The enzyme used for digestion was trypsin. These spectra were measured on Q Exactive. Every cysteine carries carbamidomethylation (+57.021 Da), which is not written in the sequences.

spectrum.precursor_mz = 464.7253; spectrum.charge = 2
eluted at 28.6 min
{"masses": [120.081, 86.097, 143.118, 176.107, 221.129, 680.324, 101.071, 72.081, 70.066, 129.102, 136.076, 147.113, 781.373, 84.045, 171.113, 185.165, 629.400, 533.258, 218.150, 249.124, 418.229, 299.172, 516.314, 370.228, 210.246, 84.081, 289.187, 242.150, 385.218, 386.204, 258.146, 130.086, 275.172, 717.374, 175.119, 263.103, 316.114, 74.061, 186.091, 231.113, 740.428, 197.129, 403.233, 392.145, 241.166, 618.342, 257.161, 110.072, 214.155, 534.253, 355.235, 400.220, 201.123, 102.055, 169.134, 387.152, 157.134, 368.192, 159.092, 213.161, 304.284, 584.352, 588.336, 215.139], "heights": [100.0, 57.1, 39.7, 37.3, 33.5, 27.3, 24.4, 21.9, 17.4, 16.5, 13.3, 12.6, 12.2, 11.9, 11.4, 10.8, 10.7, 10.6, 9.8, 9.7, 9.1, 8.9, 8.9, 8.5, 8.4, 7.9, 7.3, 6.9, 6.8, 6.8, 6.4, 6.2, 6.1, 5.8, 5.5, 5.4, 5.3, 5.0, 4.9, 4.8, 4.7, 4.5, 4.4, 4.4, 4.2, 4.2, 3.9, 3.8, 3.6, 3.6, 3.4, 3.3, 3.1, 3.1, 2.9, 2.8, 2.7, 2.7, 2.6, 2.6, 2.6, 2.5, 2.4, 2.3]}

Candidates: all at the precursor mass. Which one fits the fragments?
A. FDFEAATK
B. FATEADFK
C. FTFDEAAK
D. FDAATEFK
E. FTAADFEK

C

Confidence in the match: 99%
Fragment annotation: 120.081 -> imm. F; 221.129 -> a2; 680.324 -> y6; 129.102 -> y1-H2O; 147.113 -> y1; 781.373 -> y7; 84.045 -> imm. E-H2O; 533.258 -> y5; 218.150 -> y2; 249.124 -> b2; 418.229 -> y4; 84.081 -> imm. K-NH3; 289.187 -> y3; 130.086 -> y1-NH3; 316.114 -> int(DEA); 74.061 -> imm. T; 231.113 -> b2-H2O; 392.145 -> int(FDE); 400.220 -> y4-H2O; 201.123 -> y2-NH3; 102.055 -> imm. E; 387.152 -> int(DEAA)